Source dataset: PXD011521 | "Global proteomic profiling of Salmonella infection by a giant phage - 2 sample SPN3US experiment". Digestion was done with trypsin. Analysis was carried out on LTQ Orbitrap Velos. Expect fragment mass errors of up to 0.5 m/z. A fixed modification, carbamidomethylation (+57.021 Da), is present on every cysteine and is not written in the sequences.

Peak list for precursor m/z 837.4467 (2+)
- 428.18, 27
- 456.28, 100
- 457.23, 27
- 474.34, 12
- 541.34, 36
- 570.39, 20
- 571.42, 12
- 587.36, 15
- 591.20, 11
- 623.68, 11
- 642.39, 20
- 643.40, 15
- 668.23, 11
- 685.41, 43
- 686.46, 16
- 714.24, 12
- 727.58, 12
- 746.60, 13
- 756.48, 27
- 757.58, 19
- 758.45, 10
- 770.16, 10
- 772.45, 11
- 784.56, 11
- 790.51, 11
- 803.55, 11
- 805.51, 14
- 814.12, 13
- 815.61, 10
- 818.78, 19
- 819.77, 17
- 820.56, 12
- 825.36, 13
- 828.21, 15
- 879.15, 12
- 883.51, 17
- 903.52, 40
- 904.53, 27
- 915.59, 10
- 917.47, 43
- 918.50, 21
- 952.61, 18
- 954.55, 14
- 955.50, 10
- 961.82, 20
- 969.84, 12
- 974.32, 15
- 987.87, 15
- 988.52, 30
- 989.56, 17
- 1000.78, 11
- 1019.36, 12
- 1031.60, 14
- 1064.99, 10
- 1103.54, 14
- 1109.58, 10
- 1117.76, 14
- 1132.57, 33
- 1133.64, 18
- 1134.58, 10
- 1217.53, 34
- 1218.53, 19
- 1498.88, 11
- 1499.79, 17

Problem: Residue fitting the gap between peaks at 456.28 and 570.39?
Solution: The residue matching the gap of 114.11 is asparagine (N), residue mass 114.04.

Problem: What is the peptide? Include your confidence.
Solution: LMALITQFADNPALR
Chance of being right: 0.99
Close rivals: nothing close

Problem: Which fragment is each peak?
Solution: y4 = 456.28, y4 iso1 = 457.23, y5 = 570.39, b6 = 643.40, y6 = 685.41, y6 iso1 = 686.46, y7 = 756.48, y8 = 903.52, y8 iso1 = 904.53, y9 = 1031.60, y10 = 1132.57, y10 iso1 = 1133.64, b14 = 1499.79

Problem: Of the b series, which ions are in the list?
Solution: b6 and b14.

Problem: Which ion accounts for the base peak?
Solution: The ion y4 accounts for m/z 456.28: the last 4 residues (PALR), charge 1+.

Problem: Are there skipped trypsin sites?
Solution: No missed cleavages.

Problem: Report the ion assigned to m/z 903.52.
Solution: You are looking at y8 at m/z 903.52, which corresponds to the last 8 residues (FADNPALR), charge 1+.